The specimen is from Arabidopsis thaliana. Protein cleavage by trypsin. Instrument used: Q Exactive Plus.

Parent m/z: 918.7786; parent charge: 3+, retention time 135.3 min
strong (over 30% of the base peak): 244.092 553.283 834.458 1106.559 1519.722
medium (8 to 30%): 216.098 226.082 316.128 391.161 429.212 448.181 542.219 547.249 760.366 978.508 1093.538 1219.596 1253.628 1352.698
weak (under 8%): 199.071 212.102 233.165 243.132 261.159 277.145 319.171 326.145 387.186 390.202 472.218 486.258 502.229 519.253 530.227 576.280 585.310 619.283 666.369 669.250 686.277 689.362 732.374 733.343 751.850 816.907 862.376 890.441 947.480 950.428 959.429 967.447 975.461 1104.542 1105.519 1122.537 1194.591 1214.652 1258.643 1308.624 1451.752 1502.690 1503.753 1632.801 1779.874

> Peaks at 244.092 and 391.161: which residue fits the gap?
With a residue mass of 147.068, phenylalanine (F) matches the gap of 147.069.

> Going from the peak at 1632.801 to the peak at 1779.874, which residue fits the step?
It works out to 147.073, which fits phenylalanine (F) (residue mass 147.068).

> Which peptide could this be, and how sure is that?
NEFGVWEIFLPNNTDGSPAIPHGSR (secure, 99%)

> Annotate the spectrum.
319.171 (y3 +GSR), 553.283 (y5 +PH), 277.145 (y5++), 666.369 (y6 +I), 834.458 (y8 +PA), 978.508 (y10 +GS), 1093.538 (y11 +D), 1194.591 (y12 +T), 1308.624 (y13 +N), 1519.722 (y15 +PN), 760.366 (y15++), 1632.801 (y16 +L), 816.907 (y16++), 1779.874 (y17 +F), 890.441 (y17++), 1104.542 (y20++ +WEI), 244.092 (b2 +NE), 391.161 (b3 +F), 448.181 (b4 +G), 547.249 (b5 +V), 862.376 (b7 +WE), 975.461 (b8 +I), 1502.690 (y15-NH3), 751.850 (y15-NH3++), 226.082 (b2-H2O), 530.227 (b5-NH3), 216.098 (a2), 519.253 (a5), 212.102 (internal-PN), 233.165 (internal-IF-CO), 243.132 (internal-EI), 261.159 (internal-IF), 316.128 (internal-WE), 326.145 (internal-PNN), 390.202 (internal-EIF), 429.212 (internal-WEI), 472.218 (internal-GVWE), 542.219 (internal-PNNTD), 576.280 (internal-WEIF)

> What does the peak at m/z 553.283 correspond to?
At m/z 553.283: y5, corresponding to the last 5 residues (PHGSR), charge 1+.

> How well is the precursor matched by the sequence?
The calculated m/z comes out at 918.7805, for an error of -2.1 ppm.

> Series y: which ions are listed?
y3, y5, y6, y8, y10, y11, y12, y13, y15, y16, y17 and y20.